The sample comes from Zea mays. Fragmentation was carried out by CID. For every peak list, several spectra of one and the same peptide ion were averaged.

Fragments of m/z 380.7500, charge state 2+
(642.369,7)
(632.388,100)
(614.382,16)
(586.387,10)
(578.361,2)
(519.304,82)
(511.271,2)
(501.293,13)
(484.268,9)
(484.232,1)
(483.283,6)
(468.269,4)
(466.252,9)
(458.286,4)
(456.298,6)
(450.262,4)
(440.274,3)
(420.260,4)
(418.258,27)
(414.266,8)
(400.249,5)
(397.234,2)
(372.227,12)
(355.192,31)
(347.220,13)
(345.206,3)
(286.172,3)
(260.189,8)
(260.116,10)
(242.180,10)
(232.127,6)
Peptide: KLTASLK
Posterior probability: 99%
Other possibilities: -
PTMs: none | Formula: C34H65N9O10 | Matched intensity: 79% | Residues whose order the peaks leave open: none
Identified fragments: 242.180 (b2), 260.116 (TAS internal), 260.189 (y2), 286.172 (LTA internal), 347.220 (y3), 372.227 (precursor-NH3++), 397.234 (b4-NH3), 400.249 (y4-H2O), 414.266 (b4), 418.258 (y4), 483.283 (b5-H2O), 484.268 (b5-NH3), 501.293 (b5), 519.304 (y5), 586.387 (a6), 614.382 (b6), 632.388 (y6)